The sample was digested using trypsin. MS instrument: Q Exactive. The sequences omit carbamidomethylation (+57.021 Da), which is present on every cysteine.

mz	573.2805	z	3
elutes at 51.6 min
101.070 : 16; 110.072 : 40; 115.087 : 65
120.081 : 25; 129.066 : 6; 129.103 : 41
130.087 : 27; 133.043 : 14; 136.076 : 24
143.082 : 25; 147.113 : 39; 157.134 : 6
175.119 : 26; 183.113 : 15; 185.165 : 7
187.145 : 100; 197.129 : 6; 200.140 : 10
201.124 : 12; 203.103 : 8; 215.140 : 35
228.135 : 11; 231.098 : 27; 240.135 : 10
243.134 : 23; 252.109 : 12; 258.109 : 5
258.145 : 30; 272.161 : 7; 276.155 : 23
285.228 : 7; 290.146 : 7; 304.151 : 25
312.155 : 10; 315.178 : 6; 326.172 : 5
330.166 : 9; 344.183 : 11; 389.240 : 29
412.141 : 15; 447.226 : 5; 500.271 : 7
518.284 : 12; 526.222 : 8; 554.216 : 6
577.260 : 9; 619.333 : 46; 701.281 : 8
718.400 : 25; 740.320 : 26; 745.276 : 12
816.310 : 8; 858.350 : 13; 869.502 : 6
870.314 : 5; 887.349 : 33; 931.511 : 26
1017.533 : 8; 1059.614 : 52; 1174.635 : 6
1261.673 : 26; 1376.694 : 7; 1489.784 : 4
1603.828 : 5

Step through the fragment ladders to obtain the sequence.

The precursor is at m/z 573.2805, its charge is 3+, and its neutral mass is 1716.820 Da.

y series, reading in from the C-terminus, initial value water plus a proton (19.018):
y1 147.113: +128.095 = K
y2 276.155: +129.042 = E
y3 389.240: +113.085 = L/I
y4 518.284: +129.044 = E
y5 619.333: +101.049 = T
y6 718.400: +99.067 = V
Subtracting the last y ion from MH+: 999.43 = residues left unassigned

From the N-terminus, the b series, with one proton (1.007) as its origin:
b2 143.082: +142.075 = perhaps A + A
b? 554.216: +411.134 = residues left unassigned
b? 701.281: +147.065 = F
b? 887.349: +186.068 = possibly W, or A + D, or E + G

Given the precursor mass, the b ion at 887.349 and the y ion at 718.400 break bonds that are 113.09 apart: L/I

What the steps support is {142.075}{411.134}F{186.068}LVTELEK; they leave the rest open. Leu and Ile weigh the same, so both are written L.

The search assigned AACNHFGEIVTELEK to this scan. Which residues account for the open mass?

Gap 142.075 -> AA (142.074)
Gap 411.134 -> C(+57.02)NH (411.132)
Gap 186.068 -> GE (186.064)
Peptide mass: 1716.814 Da (calculated).

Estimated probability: 99%
Annotation:
110.072	imm H
115.087	a2
120.081	imm F
129.103	y1-H2O
130.087	y1-NH3
133.043	imm C(cam)
143.082	b2
147.113	y1
258.145	y2-H2O
276.155	y2
312.155	internal VTE-H2O
326.172	internal TEL-H2O
330.166	internal VTE
344.183	internal TEL
389.240	y3
412.141	internal CNH
447.226	internal FGEI
500.271	y4-H2O
518.284	y4
526.222	a5
554.216	b5
619.333	y5
701.281	b6
718.400	y6
870.314	b8-NH3
887.349	b8